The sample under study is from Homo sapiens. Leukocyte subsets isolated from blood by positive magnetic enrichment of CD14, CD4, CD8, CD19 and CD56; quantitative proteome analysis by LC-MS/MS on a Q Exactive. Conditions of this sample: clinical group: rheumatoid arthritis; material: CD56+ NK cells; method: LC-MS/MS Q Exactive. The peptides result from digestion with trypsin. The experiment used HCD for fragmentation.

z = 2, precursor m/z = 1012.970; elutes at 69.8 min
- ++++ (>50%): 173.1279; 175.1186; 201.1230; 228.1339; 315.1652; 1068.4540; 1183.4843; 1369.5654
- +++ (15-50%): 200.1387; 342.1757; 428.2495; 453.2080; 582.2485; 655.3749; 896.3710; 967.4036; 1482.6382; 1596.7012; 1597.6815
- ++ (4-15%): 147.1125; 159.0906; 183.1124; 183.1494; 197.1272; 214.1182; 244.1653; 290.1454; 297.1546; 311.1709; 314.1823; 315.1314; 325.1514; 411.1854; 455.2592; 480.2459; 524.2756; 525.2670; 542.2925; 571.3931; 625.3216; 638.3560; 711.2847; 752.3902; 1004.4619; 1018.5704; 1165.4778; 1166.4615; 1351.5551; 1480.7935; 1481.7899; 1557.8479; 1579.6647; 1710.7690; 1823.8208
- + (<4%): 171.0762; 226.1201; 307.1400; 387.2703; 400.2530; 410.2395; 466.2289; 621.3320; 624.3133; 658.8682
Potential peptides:
  TVNLNLWDTAGQEEYDR as its M+1 isotope, 90%
Explained intensity: 85% | Source protein: Rho-related GTP-binding protein RhoG (RHOG, P84095) | Location: 50-66 | Protein's organism: Homo sapiens | Precursor neutral mass: 2023.925 Da (M+1 peak)
Explained peaks: 159.0906 immonium W, 173.1279 a2, 175.1186 y1, 183.1124 b2-H2O, 200.1387 internal-NL-CO, 201.1230 b2, 214.1182 internal-VN, 228.1339 internal-NL, 290.1454 y2, 297.1546 b3-H2O, 315.1314 internal-GQE, 315.1652 b3, 342.1757 internal-NLN, 400.2530 a4, 410.2395 b4-H2O, 428.2495 b4, 453.2080 y3, 455.2592 internal-NLNL, 524.2756 b5-H2O, 525.2670 b5-NH3, 542.2925 b5, 582.2485 y4, 638.3560 b6-NH3, 655.3749 b6, 896.3710 y7, 967.4036 y8, 1068.4540 y9, 1165.4778 y10-H2O, 1166.4615 y10-NH3, 1183.4843 y10, 1351.5551 y11-H2O, 1369.5654 y11, 1482.6382 y12, 1579.6647 y13-NH3, 1596.7012 y13, 1823.8208 y15